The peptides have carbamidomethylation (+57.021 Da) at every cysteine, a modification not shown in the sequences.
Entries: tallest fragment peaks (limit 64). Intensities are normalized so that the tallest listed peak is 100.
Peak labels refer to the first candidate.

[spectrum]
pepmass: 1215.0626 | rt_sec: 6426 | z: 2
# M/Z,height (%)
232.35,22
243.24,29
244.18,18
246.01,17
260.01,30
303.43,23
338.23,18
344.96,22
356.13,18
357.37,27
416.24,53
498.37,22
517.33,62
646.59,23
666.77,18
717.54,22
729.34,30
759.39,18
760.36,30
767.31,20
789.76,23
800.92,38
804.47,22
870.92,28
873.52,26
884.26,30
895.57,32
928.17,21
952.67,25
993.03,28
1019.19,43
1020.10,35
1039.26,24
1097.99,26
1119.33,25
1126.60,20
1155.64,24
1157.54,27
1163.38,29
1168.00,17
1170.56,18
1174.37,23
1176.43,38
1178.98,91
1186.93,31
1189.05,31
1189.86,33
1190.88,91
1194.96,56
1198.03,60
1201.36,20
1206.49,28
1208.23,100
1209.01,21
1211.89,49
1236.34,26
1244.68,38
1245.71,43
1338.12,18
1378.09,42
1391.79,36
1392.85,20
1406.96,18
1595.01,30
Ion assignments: b2 (260.01); y3 (416.24); y4 (517.33); y6 (759.39); y16(2+) (928.17); a10 (1157.54); y10-NH3 (1170.56); y11 (1244.68); y12 (1391.79); y12+i (1392.85)
Candidate sequences:
- VCDSITCAMFGADELLETLQR	90%
Modified residues: only the fixed ones; Calculated mass: 2428.1073 Da; Matched intensity: 16%; Bonds covered: 7 of 20; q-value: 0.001; Order not shown by the fragments: V1-C2, D3-I5, T6-M9, G11-L15, L16-E17, L19-R21

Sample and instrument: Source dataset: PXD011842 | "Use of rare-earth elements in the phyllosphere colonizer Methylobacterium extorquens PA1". Source organism: Methylorubrum extorquens PA1. Cells lysed in 8 M urea by sonication, reduced with TCEP, alkylated with iodoacetamide, trypsin-digested, C18-desalted; nanoLC on a 50 cm EASY-Spray C18 column, Orbitrap Fusion DDA top-speed with HCD and ion-trap MS2. The sample: strain: PA1; material: bacterial cells. Proteolysis was carried out with trypsin. The fragmentation method was HCD, and the measurements were made on Orbitrap Fusion. Expect fragment mass errors of up to 0.5 m/z.